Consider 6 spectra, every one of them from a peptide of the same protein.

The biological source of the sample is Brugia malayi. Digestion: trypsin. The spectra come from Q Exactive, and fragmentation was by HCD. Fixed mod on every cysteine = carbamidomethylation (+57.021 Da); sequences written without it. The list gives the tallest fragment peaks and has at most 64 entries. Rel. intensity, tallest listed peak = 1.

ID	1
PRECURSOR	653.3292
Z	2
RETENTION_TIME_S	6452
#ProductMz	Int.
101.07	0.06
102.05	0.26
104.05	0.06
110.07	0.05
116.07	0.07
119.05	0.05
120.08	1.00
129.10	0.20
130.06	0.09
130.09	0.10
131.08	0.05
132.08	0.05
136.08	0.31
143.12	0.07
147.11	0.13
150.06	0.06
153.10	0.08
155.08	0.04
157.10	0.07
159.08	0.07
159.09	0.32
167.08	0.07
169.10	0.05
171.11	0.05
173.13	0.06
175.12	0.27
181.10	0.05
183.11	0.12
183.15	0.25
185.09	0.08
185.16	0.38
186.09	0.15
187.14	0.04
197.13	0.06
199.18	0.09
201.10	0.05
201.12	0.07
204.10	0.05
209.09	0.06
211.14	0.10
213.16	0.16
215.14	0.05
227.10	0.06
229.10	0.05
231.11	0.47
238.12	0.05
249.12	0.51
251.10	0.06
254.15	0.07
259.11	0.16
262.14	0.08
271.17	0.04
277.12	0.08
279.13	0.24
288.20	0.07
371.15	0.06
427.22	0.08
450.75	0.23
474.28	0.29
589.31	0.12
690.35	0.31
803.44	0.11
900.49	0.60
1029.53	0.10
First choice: EFEPLTDWLR (0.99)
Fragment ions: a1 at 102.05, Imm-F at 120.08, Imm-W at 159.09, y1 at 175.12, int(PL-CO) at 183.15, int(LT-CO) at 187.14, int(LT-H2O) at 197.13, int(EP-H2O) at 209.09, int(PL) at 211.14, int(LT) at 215.14, int(EP) at 227.10, a2 at 249.12, b2-H2O at 259.11, y2-NH3 at 271.17, b2 at 277.12, y2 at 288.20, int(PLTD) at 427.22, y7 2+ at 450.75, y3 at 474.28, y4 at 589.31, y5 at 690.35, y6 at 803.44, y7 at 900.49, y8 at 1029.53

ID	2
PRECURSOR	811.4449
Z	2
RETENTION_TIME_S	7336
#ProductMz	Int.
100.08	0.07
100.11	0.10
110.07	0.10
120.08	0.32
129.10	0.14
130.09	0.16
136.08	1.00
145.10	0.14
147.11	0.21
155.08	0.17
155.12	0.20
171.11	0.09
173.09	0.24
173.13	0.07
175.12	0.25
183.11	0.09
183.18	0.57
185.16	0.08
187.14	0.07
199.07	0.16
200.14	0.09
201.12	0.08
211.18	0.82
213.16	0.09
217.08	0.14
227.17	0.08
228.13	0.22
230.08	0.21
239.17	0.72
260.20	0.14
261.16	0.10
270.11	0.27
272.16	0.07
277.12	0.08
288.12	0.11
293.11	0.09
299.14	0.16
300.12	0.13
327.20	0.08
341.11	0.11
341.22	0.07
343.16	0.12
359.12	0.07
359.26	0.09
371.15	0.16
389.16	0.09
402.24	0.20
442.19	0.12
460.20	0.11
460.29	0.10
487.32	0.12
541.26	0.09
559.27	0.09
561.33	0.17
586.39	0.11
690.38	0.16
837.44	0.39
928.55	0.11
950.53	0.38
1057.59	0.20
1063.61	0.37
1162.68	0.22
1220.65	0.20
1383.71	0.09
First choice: ATDTAVLLFETATLR (0.99)
Fragment ions: Imm-F at 120.08, a2 at 145.10, b2-H2O at 155.08, b2 at 173.09, y1 at 175.12, b3-H2O at 270.11, int(TAV) at 272.16, b3 at 288.12, b4-H2O at 371.15, b4 at 389.16, b5-H2O at 442.19, b5 at 460.20, y4 at 460.29, b6-H2O at 541.26, b6 at 559.27, y5 at 561.33, y6 at 690.38, y7 at 837.44, y8 at 950.53, y9 at 1063.61, y10 at 1162.68

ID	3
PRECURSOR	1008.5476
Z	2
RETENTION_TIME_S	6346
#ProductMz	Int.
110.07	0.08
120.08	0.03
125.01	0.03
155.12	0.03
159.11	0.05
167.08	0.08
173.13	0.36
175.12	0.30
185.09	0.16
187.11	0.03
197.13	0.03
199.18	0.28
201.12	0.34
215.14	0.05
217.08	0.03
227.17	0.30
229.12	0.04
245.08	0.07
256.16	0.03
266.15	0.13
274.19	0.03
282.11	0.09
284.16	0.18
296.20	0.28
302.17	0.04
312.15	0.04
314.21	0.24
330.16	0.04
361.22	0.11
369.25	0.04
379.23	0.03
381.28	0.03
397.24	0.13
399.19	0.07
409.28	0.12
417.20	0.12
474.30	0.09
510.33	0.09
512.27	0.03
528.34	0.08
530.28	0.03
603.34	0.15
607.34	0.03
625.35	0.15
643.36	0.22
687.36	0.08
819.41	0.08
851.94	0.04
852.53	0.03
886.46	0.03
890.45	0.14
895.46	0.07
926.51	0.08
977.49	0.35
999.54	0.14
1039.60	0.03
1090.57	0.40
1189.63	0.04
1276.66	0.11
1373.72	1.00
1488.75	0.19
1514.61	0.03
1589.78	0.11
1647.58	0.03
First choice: LLSLTDPSVLSATDELSVR (0.99)
Fragment ions: int(SV-CO) at 159.11, int(PS-H2O) at 167.08, int(LS-CO) at 173.13, y1 at 175.12, int(PS) at 185.09, int(SV) at 187.11, int(LT-H2O) at 197.13, a2 at 199.18, int(LS) at 201.12, int(LT) at 215.14, int(TD) at 217.08, b2 at 227.17, int(DE) at 245.08, int(PSV-H2O) at 266.15, y2 at 274.19, int(PSV) at 284.16, b3-H2O at 296.20, int(SLT) at 302.17, int(LTD-H2O) at 312.15, b3 at 314.21, int(LTD) at 330.16, y3 at 361.22, int(PSVL) at 397.24, int(DPSV) at 399.19, b4-H2O at 409.28, int(SLTD) at 417.20, y4 at 474.30, b5-H2O at 510.33, b5 at 528.34, y5 at 603.34, b6-H2O at 625.35, b6 at 643.36, y13 2+ at 687.36, y7 at 819.41, y16 2+ at 851.94, y17-H2O 2+ at 886.46, y8 at 890.45, y17 2+ at 895.46, b9 at 926.51, y9 at 977.49, parent-H2O 2+ at 999.54, b10 at 1039.60, y10 at 1090.57, y11 at 1189.63, y12 at 1276.66, y13 at 1373.72, y14 at 1488.75, y15 at 1589.78

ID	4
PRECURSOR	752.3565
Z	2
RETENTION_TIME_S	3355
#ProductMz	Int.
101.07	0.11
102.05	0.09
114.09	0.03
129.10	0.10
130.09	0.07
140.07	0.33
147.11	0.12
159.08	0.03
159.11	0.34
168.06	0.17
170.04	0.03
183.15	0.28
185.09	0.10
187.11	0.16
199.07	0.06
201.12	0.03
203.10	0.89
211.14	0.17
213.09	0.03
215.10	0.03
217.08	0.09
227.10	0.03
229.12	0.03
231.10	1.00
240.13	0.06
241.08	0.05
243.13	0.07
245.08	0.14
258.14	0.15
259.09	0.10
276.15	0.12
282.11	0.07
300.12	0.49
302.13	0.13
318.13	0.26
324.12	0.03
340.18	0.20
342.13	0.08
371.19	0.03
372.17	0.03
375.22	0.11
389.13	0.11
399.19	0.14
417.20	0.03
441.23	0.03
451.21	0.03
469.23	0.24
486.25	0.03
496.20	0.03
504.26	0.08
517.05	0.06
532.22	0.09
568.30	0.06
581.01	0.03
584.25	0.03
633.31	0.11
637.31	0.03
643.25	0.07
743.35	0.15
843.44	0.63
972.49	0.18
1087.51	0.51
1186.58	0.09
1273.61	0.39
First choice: TESVDEPIEEVEK (0.99)
Fragment ions: Imm-E at 102.05, y1-H2O at 129.10, y1-NH3 at 130.09, y1 at 147.11, int(SV-CO) at 159.11, int(PI-CO) at 183.15, int(SV) at 187.11, int(ES-H2O) at 199.07, int(EV-CO) at 201.12, a2 at 203.10, int(PI) at 211.14, b2-H2O at 213.09, int(VD) at 215.10, int(ES) at 217.08, int(EP) at 227.10, int(EV) at 229.12, b2 at 231.10, int(EE-H2O) at 241.08, int(IE) at 243.13, int(DE) at 245.08, y2-H2O at 258.14, int(EE) at 259.09, y2 at 276.15, b3-H2O at 300.12, int(SVD) at 302.13, b3 at 318.13, int(DEP-H2O) at 324.12, int(EPI) at 340.18, int(DEP) at 342.13, int(IEE) at 372.17, y3 at 375.22, b4-H2O at 399.19, b4 at 417.20, int(EPIE) at 469.23, y4-H2O at 486.25, y4 at 504.26, b5 at 532.22, int(PIEEV) at 568.30, y5 at 633.31, y11 2+ at 637.31, b6-H2O at 643.25, parent-H2O 2+ at 743.35, y7 at 843.44, y8 at 972.49, y9 at 1087.51, y10 at 1186.58, y11 at 1273.61

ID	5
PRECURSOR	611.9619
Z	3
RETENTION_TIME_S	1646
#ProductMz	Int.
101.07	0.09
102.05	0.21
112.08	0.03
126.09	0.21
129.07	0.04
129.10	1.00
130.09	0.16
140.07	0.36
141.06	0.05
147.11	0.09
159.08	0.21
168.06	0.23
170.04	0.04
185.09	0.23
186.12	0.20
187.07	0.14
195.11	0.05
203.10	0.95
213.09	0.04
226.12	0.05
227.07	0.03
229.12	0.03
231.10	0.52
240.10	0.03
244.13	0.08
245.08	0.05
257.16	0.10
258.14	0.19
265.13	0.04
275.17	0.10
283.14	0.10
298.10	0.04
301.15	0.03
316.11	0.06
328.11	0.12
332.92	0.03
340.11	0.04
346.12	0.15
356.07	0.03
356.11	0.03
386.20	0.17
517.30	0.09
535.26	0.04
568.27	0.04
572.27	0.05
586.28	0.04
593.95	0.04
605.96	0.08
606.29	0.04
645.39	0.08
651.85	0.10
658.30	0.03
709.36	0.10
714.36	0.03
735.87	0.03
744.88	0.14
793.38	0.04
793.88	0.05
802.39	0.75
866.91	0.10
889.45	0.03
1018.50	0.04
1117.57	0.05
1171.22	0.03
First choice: TEDADGKVEEDKIEQK (0.99)
Fragment ions: Imm-Q at 101.07, Imm-E at 102.05, y1-H2O at 129.10, y1-NH3 at 130.09, y1 at 147.11, int(DA-CO) at 159.08, int(GK) at 186.12, int(DA) at 187.07, a2 at 203.10, b2-H2O at 213.09, int(ED-H2O) at 227.07, int(VE) at 229.12, b2 at 231.10, int(DK) at 244.13, int(ED) at 245.08, y2-H2O at 257.16, y2-NH3 at 258.14, y2 at 275.17, int(DGK) at 301.15, b3 at 346.12, y3-H2O at 386.20, y4 at 517.30, y14 3+ at 535.26, parent-H2O 3+ at 605.96, parent-NH3 3+ at 606.29, y5 at 645.39, y11 2+ at 651.85, y12 2+ at 709.36, y13-H2O 2+ at 735.87, y13 2+ at 744.88, y14-H2O 2+ at 793.38, y14-NH3 2+ at 793.88, y14 2+ at 802.39, y15 2+ at 866.91, y7 at 889.45, y8 at 1018.50, y9 at 1117.57

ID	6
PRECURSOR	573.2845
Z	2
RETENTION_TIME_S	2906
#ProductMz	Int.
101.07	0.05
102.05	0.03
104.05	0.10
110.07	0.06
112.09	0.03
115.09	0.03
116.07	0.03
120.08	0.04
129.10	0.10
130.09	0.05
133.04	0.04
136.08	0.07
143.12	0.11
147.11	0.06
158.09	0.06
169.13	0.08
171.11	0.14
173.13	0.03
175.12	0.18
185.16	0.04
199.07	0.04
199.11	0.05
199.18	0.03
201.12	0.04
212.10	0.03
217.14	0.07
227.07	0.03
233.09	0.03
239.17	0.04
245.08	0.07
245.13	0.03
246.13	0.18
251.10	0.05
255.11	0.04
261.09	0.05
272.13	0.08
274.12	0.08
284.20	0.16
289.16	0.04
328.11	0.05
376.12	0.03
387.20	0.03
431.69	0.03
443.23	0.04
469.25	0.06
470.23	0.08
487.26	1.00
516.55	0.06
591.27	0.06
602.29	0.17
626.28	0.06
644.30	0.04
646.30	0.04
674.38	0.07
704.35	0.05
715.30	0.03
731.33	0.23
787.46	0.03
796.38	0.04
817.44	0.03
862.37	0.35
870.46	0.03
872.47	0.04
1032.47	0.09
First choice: LGIMEDPTNR (0.99)
Fragment ions: Imm-E at 102.05, Imm-M at 104.05, Imm-R-NH3 at 112.09, a2 at 143.12, y1-NH3 at 158.09, b2 at 171.11, y1 at 175.12, int(PT) at 199.11, int(IM-CO) at 217.14, int(ED-H2O) at 227.07, int(ME-CO) at 233.09, int(ED) at 245.08, int(IM) at 245.13, int(ME) at 261.09, y2-NH3 at 272.13, b3 at 284.20, y2 at 289.16, int(MED) at 376.12, y7 2+ at 431.69, y4-H2O at 469.25, y4-NH3 at 470.23, y4 at 487.26, y5 at 602.29, y6 at 731.33, y7 at 862.37, y9 at 1032.47

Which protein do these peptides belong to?
BMA-ENPL-1, isoform b (bma-enpl-1, A0A1P6C609).

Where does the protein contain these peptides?
LLSLTDPSVLSATDELSVR (125-143), TESVDEPIEEVEK (294-306), TEDADGKVEEDKIEQK (312-327), LGIMEDPTNR (497-506), EFEPLTDWLR (617-626), ATDTAVLLFETATLR (713-727).

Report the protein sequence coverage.
Coverage by residue: 83 of 789 (11%).